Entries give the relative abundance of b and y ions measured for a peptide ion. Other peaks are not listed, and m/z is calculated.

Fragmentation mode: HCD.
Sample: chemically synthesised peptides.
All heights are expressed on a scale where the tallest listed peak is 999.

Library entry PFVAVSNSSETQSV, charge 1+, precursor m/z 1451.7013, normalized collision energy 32
245.128	556	b2+
344.197	782	b3+
415.234	999	b4+
514.302	279	b5+
601.334	110	b6+
715.377	72	b7+
802.409	84	b8+

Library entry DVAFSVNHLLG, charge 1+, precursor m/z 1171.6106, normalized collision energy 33
215.103	263	b2+
286.140	719	b3+
433.208	304	b4+
439.266	573	y4+
520.240	348	b5+
553.309	454	y5+
619.309	118	b6+
733.352	131	b7+
870.410	999	b8+
983.495	289	b9+

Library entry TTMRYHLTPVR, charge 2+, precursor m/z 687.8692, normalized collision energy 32
175.119	999	y1+
371.240	262	y3+
472.288	158	y4+
490.244	165	b4+
585.372	170	y5+
653.308	120	b5+
722.431	265	y6+
885.494	271	y7+
903.451	147	b7+
1004.498	272	b8+
1172.636	292	y9+
1200.619	221	b10+